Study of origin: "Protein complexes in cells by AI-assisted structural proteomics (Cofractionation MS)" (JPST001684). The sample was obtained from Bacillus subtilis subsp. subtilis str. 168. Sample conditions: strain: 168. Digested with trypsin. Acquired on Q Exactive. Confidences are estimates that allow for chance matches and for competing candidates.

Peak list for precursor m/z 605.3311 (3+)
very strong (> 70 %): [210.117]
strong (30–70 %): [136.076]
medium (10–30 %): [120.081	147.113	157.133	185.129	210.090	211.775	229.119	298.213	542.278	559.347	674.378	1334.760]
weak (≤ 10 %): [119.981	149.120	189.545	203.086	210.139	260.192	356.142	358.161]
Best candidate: IAILDEIDSGLDIDALK
Confidence: 90%
Error: -0.3 ppm
Explained intensity: 31%
Backbone bonds with an ion: 5 of 16
Precursor neutral mass: 1812.971 Da
Identified fragments: 147.113: y1, 157.133: a2, 185.129: b2, 298.213: b3, 358.161: internal LDE, 559.347: y5, 674.378: y6